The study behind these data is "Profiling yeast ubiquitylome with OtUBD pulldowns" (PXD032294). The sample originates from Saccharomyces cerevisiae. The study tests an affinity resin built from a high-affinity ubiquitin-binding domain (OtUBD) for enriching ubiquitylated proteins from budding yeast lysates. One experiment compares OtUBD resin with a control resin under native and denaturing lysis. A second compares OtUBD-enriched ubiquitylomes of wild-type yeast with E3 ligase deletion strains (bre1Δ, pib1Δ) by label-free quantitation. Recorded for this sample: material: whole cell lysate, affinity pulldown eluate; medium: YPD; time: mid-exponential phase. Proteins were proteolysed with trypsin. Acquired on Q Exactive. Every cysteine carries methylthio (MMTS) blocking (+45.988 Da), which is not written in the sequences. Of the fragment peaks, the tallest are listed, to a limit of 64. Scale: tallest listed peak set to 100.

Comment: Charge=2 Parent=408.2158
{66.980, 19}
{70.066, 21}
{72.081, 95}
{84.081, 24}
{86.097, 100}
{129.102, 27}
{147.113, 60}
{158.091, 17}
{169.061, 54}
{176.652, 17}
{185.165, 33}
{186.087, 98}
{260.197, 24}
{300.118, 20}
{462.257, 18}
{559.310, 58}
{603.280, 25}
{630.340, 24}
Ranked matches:
* ANAPSDIK [very high]
Modified residues: none | Theoretical neutral mass: 814.4185 Da | Precursor mass error: -1.8 ppm | Bond coverage: 5 of 7 | Organism: Saccharomyces cerevisiae | Stretches of unproven order: A1-N2, S5-D6
Peak identities:
- 147.113: y1
- 260.197: y2
- 462.257: y4
- 559.310: y5
- 186.087: b2
- 129.102: y1-H2O
- 169.061: b2-NH3
- 158.091: a2
- 300.118: internal PSD
- 70.066: imm. P
- 84.081: imm. K-NH3
- 86.097: imm. L/I